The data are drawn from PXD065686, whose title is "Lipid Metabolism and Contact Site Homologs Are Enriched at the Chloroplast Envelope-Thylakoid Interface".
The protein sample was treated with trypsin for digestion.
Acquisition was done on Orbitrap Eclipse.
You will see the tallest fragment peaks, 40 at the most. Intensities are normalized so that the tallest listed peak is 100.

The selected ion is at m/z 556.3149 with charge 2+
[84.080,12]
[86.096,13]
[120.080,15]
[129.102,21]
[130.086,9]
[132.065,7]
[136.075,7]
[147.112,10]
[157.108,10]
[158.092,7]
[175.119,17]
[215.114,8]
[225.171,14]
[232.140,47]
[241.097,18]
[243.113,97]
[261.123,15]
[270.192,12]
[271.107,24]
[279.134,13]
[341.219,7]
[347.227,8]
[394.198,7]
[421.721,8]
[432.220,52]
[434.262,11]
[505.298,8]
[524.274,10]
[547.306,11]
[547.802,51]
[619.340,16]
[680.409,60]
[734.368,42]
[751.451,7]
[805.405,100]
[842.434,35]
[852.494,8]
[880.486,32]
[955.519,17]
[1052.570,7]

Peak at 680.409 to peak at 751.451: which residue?
That is a gap of 71.042, so it matches alanine (A) (residue mass 71.037).

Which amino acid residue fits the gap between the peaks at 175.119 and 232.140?
The spacing of 57.021 matches glycine (G), whose residue mass is 57.021.

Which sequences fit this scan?
RLPVVDAEGR, firm, 99%

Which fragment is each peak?
175.119 is y1, 232.140 is y2, 432.220 is y4, 842.434 is y8, 421.721 is y8^2, 955.519 is y9, 270.192 is b2, 680.409 is b6, 751.451 is b7, 880.486 is b8, 157.108 is y1-H2O, 158.092 is y1-NH3, 215.114 is y2-NH3, 852.494 is a8, 547.306 is p-H2O^2, 547.802 is p-NH3^2, 86.096 is immonium L/I

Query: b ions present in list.
b2, b6, b7 and b8.

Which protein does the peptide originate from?
CBS domain-containing protein cbsx1 (KIW84_024927, A0A9D4YI27, Pisum sativum), residues 191 to 200.

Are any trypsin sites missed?
1; cleavage was missed after R1.

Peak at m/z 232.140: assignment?
m/z 232.140, ion y2, the last 2 residues (GR), charge 1+.